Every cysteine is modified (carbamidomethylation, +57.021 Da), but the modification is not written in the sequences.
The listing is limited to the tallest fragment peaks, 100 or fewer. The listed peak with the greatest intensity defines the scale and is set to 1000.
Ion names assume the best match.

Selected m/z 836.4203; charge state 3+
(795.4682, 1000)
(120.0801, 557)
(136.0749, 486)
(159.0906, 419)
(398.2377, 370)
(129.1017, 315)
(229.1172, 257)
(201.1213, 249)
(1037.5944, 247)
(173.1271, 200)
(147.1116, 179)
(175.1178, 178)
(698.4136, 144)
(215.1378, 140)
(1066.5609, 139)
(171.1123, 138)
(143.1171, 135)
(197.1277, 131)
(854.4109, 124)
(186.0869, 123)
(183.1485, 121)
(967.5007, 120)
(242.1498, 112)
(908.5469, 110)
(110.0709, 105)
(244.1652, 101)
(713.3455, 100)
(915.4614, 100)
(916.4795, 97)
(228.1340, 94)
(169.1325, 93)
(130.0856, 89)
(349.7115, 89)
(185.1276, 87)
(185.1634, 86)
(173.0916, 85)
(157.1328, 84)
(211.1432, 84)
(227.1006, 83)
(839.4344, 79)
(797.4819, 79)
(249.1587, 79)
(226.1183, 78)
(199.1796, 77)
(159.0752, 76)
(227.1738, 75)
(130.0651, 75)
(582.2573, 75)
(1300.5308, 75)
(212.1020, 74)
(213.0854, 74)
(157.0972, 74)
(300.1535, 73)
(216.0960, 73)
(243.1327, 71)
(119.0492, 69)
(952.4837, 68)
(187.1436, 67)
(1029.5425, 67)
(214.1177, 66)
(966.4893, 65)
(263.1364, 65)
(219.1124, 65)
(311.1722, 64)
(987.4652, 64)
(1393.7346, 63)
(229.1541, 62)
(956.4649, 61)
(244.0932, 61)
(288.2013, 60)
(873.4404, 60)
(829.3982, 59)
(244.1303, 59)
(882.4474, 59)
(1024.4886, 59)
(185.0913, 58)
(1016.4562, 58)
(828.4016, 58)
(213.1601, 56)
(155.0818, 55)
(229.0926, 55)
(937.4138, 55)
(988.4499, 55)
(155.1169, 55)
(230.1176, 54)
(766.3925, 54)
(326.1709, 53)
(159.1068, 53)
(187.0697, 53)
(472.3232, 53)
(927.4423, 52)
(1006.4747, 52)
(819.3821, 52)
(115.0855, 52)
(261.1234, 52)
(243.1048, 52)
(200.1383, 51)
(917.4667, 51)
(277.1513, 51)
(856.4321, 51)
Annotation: [(175.1178, "y1"), (472.3232, "y4"), (698.4136, "y6"), (349.7115, "y6++"), (795.4682, "y7"), (398.2377, "y7++"), (908.5469, "y8"), (1037.5944, "y9"), (186.0869, "b2"), (243.1048, "b3"), (713.3455, "b7"), (1300.5308, "b12"), (582.2573, "b6-H2O"), (244.0932, "internal GDA"), (300.1535, "internal GEI"), (159.0906, "immonium W")]
Best candidate: GQGEIDLDNWGDAVEIPPEIIAR
Match probability: 90%
Modified residues: none; Calculated monoisotopic mass: 2506.2340 Da; Bonds covered: 10 of 22; Stretches of unproven order: G1-Q2, E4-L7, D8-D12, A13-V14, P18-E19, I20-A22

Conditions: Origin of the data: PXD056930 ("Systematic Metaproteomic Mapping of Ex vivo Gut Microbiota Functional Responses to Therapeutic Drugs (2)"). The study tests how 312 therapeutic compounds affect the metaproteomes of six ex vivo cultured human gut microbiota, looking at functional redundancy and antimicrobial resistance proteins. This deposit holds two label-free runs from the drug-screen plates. Sample details: organism: human gut metagenome; material: feces (ex vivo cultured gut microbiota). Proteins were proteolysed with trypsin. Measured on Orbitrap Exploris 480 (HCD).